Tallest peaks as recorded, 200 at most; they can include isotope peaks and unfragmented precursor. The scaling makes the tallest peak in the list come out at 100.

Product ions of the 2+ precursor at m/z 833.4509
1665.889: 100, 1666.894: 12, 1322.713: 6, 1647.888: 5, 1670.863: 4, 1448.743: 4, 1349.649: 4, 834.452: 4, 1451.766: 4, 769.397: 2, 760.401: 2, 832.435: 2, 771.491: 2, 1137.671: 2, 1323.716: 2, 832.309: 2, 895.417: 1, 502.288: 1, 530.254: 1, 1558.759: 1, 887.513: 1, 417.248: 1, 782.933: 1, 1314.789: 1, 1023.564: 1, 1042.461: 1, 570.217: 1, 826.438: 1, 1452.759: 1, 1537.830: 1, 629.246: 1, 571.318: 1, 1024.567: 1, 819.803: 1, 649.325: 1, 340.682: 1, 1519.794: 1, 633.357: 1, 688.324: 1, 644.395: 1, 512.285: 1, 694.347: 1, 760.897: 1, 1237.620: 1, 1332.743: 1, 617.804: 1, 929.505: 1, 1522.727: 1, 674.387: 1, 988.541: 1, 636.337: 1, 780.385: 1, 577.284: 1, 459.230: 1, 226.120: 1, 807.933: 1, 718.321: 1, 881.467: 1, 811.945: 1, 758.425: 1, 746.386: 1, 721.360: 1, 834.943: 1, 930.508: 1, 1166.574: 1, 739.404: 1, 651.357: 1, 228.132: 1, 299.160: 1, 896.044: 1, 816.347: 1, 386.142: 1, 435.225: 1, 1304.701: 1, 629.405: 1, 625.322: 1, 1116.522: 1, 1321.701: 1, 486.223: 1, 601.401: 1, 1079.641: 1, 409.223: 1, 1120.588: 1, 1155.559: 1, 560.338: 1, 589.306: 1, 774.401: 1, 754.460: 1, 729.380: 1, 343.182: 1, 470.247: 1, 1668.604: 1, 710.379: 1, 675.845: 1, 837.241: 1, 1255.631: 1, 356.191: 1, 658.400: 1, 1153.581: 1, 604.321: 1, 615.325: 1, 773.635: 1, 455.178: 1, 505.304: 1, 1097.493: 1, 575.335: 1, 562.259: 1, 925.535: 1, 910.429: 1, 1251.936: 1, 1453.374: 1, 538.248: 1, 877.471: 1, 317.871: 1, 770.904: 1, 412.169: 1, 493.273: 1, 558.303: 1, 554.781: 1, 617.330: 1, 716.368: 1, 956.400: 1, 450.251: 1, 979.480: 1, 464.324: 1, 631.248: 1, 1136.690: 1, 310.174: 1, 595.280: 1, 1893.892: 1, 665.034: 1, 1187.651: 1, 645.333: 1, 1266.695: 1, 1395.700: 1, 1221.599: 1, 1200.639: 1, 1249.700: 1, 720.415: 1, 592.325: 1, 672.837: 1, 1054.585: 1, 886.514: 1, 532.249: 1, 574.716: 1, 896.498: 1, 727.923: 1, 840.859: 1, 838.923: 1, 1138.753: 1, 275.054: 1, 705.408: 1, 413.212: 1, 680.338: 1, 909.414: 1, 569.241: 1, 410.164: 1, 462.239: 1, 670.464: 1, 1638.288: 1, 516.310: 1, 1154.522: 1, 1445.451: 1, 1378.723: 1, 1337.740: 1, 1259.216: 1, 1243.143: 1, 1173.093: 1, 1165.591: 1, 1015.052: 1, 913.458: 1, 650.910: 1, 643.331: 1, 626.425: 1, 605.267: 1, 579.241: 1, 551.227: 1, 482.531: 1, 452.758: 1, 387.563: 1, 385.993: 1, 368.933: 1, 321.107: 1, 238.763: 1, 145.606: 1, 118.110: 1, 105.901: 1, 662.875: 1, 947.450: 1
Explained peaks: y6 at 658.400 | y7 at 771.491 | y8 at 886.514 | y9 at 1023.564 | y9^2+ at 512.285 | y11^2+ at 633.357 | y12 at 1322.713 | y13 at 1451.766 | y14^2+ at 782.933 | b5 at 530.254 | b6 at 643.331 | b7 at 780.385 | b8 at 895.417 | b13 at 1448.743 | b14 at 1519.794 | b14^2+ at 760.401 | y7-17 at 754.460 | y12-18 at 1304.701 | y14-17^2+ at 774.401 | b6-18 at 625.322 | b13-17^2+ at 716.368 | p at 1665.889 | b14^2+ isotope at 760.897 | y9 isotope at 1024.567 | y12 isotope at 1323.716 | y13 isotope at 1452.759 | p isotope at 1666.894
Hits:
* TLEGELHDLRGQVAK (almost certain)
Formula: C71H120N22O24
Share of listed intensity explained: 63%
Cleavages seen: 11 of 14
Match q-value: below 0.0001
Species: Homo sapiens
Precursor neutral mass: 1664.887 Da

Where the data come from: Species sampled: Homo sapiens. The study asks which factors drive structural valve deterioration of bioprosthetic heart valves fixed with ethylene glycol diglycidyl ether (EGDE) instead of glutaraldehyde. Proteomes of EGDE-treated bioprosthetic valves explanted because of structural valve deterioration were compared with native aortic valves excised for calcific aortic valve disease. The peptides result from digestion with trypsin. Spectra were acquired on maXis.